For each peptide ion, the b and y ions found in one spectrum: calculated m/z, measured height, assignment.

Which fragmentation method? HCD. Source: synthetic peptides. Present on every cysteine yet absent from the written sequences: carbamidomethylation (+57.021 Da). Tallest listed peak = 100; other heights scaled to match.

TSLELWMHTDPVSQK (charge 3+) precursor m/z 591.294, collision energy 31
<peaks>
(147.113,70) (y1)
(189.087,85) (b2)
(275.171,5) (y2)
(279.666,5) (y5++)
(362.203,51) (y3)
(431.214,13) (b4)
(456.233,43) (y8++)
(461.272,4) (y4)
(521.753,26) (y9++)
(544.298,10) (b5)
(558.325,100) (y5)
(614.793,28) (y10++)
(671.335,70) (y11++)
(673.352,20) (y6)
(735.856,36) (y12++)
(774.399,40) (y7)
(792.398,18) (y13++)
(835.914,17) (y14++)
(911.458,48) (y8)
(1042.499,35) (y9)
(1228.578,4) (y10)
(1341.662,1) (y11)
</peaks>

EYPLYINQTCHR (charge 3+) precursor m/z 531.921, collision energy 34
<peaks>
(175.119,95) (y1)
(287.132,13) (y4++)
(293.113,7) (b2)
(312.178,17) (y2)
(408.182,28) (y6++)
(464.725,32) (y7++)
(472.209,32) (y3)
(546.256,48) (y8++)
(573.256,47) (y4)
(602.798,15) (y9++)
(651.325,25) (y10++)
(701.315,34) (y5)
(815.358,100) (y6)
(928.442,52) (y7)
(1091.505,50) (y8)
(1204.589,10) (y9)
</peaks>

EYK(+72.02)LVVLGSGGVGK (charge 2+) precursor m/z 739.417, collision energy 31
<peaks>
(147.113,100) (y1)
(204.134,12) (y2)
(303.203,3) (y3)
(360.224,2) (y4)
(417.246,8) (y5)
(459.271,2) (b7++)
(487.781,2) (b8++)
(493.229,45) (b3)
(504.278,6) (y6)
(561.299,37) (y7)
(674.383,18) (y8)
(773.452,34) (y9)
(804.450,1) (b6)
(872.520,14) (y10)
(985.604,11) (y11)
(1118.609,1) (b10)
(1185.720,1) (y12)
</peaks>

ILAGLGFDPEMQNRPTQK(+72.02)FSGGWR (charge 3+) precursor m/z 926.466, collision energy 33
<peaks>
(175.119,7) (y1)
(227.175,16) (b2)
(298.213,3) (b3)
(355.234,9) (b4)
(882.934,10) (y14++)
(909.458,13) (y7)
(995.981,100) (y16++)
(1053.495,11) (y17++)
(1127.029,8) (y18++)
(1155.540,30) (y19++)
(1212.082,6) (y20++)
(1235.617,4) (y10)
(1240.592,8) (y21++)
(1276.111,16) (y22++)
</peaks>

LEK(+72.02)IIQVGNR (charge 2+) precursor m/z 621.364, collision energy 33
<peaks>
(175.119,9) (y1)
(243.134,11) (b2)
(289.162,3) (y2)
(343.701,1) (y6++)
(346.183,26) (y3)
(443.250,65) (b3)
(445.252,23) (y4)
(500.301,3) (y8++)
(556.334,8) (b4)
(564.822,1) (y9++)
(573.310,44) (y5)
(669.418,1) (b5)
(686.394,100) (y6)
(797.477,1) (b6)
(799.478,76) (y7)
(999.595,52) (y8)
(1128.637,8) (y9)
</peaks>

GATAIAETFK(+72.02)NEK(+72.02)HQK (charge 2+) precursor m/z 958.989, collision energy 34
<peaks>
(129.066,7) (b2)
(147.113,12) (y1)
(230.114,59) (b3)
(275.171,15) (y2)
(301.151,100) (b4)
(412.230,43) (y3)
(414.235,24) (b5)
(485.272,6) (b6)
(612.346,33) (y4)
(614.314,8) (b7)
(753.378,8) (b13++)
(855.432,33) (y6)
(1055.548,24) (y7)
(1202.616,23) (y8)
(1303.664,26) (y9)
(1432.707,21) (y10)
(1503.744,22) (y11)
(1505.748,56) (b13)
</peaks>

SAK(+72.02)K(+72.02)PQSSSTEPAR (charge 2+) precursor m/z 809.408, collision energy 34
<peaks>
(159.076,1) (b2)
(175.119,2) (y1)
(246.156,1) (y2)
(343.209,10) (y3)
(359.193,29) (b3)
(472.251,1) (y4)
(530.257,3) (y10++)
(559.309,4) (b4)
(573.299,1) (y5)
(630.315,2) (y11++)
(660.331,2) (y6)
(730.373,1) (y12++)
(747.363,3) (y7)
(834.395,7) (y8)
(962.454,3) (y9)
(1059.506,100) (y10)
(1259.623,11) (y11)
(1459.739,1) (y12)
</peaks>

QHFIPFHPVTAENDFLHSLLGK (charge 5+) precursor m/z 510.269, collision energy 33
<peaks>
(147.113,23) (y1)
(204.134,69) (y2)
(266.125,40) (b2)
(317.218,42) (y3)
(327.700,31) (y6++)
(384.242,40) (y7++)
(413.193,100) (b3)
(430.302,17) (y4)
(457.777,40) (y8++)
(515.290,40) (y9++)
(517.334,54) (y5)
(526.277,16) (b4)
(572.311,39) (y10++)
(636.833,14) (y11++)
(642.335,15) (y17+++)
(654.393,83) (y6)
(767.477,29) (y7)
(914.546,16) (y8)
</peaks>